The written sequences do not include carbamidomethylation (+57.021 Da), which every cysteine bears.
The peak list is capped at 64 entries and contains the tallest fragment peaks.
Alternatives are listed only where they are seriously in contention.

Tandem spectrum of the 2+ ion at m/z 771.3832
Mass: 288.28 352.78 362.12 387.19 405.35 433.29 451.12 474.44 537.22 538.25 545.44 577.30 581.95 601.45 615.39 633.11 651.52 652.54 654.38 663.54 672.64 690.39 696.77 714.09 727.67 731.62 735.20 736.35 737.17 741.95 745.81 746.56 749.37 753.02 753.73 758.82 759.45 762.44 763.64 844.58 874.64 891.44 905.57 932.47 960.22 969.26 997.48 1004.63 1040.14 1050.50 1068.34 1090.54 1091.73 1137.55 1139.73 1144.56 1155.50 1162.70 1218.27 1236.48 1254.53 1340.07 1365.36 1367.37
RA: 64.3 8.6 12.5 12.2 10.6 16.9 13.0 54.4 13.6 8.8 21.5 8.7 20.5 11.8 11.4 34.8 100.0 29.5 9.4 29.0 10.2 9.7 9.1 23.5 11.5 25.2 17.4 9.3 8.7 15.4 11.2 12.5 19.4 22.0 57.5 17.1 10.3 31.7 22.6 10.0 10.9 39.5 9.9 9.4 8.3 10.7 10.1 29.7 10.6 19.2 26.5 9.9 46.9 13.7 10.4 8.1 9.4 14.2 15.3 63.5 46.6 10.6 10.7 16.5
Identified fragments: y(2) 288.28, b(3)-H2O 362.12, y(3) 387.19, b(4)-H2O 433.29, b(4) 451.12, y(4) 474.44, y(5) 545.44, y(10)^2 581.95, b(6) 651.52, b(6)+i 652.54, y(11)^2 663.54, y(12)^2 714.09, y(6)-NH3 746.56, prec-H2O^2 762.44, y(7) 891.44, b(8) 997.48, y(8) 1004.63, b(9)-H2O 1050.50, y(9) 1091.73, b(10)-H2O 1137.55, b(10) 1155.50, y(10) 1162.70, b(11) 1254.53
Interpretation: DTYASIQW(+31.99)ASVLR
Probability: 0.90
Lower-ranked matches: none close
Mods: dioxidation on W8
Elemental formula: C68H104N18O23
Precursor error: -0.2 ppm
Bond coverage: 10 of 12

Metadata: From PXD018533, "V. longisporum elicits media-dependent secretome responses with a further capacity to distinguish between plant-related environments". Sample origin: Verticillium longisporum. Conditions of this sample: strain: Vl43; material: culture supernatant (exoproteome); medium: simulated xylem medium; time: 4 days in test medium after 4 days pre-culture. Proteins were digested with trypsin. Spectra from LTQ Orbitrap Velos, fragmentation method CID. Fragment tolerance: 0.5 m/z.